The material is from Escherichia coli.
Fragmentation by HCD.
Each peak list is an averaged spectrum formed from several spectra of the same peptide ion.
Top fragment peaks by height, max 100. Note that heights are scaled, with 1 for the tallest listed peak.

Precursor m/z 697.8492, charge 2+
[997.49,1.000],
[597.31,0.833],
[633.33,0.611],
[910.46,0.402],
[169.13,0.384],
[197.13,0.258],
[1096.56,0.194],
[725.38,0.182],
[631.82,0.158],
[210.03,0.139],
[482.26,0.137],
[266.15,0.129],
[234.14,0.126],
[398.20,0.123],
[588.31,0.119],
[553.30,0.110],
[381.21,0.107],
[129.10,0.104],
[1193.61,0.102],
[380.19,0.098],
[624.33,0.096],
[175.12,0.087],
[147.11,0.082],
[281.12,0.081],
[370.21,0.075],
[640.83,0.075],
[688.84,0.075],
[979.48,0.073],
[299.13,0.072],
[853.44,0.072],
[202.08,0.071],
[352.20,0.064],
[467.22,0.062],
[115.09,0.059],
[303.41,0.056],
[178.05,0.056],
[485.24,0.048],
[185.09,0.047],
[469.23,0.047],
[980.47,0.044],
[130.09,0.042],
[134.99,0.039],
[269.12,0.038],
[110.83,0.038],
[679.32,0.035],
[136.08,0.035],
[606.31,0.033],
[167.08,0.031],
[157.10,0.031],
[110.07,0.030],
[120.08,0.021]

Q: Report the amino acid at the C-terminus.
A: That is lysine (K).

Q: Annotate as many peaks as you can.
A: 120.08 imm(F), 129.10 y1-H2O, 130.09 y1-NH3, 147.11 y1, 157.10 internal-SP-CO, 167.08 internal-SP-H2O, 169.13 internal-PV-CO, 185.09 internal-SP, 197.13 internal-PV, 202.08 b3, 234.14 y2, 281.12 b4-H2O, 299.13 b4, 370.21 a5, 380.19 b5-H2O, 381.21 y3, 398.20 b5, 467.22 b6-H2O, 469.23 internal-PVSGQ, 482.26 y4, 485.24 b6, 553.30 y5, 588.31 y12-H2O++, 597.31 y12++, 624.33 y6, 631.82 y13-H2O++, 640.83 y13++, 688.84 p-H2O++, 725.38 y7, 853.44 y8, 910.46 y9, 979.48 y10-H2O, 980.47 y10-NH3, 997.49 y10, 1096.56 y11, 1193.61 y12

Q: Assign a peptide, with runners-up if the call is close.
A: GGSPVSGQTAATFSK (99%)

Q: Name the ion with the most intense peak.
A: The peak at m/z 997.49 is assigned to y10, which represents the last 10 residues (SGQTAATFSK), charge 1+.

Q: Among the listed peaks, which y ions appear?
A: y1, y2, y3, y4, y5, y6, y7, y8, y9, y10, y11, y12 and y13.

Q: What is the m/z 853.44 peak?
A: Assignment for m/z 853.44: y8, i.e. the last 8 residues (QTAATFSK), charge 1+.

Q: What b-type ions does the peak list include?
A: b3, b4, b5 and b6.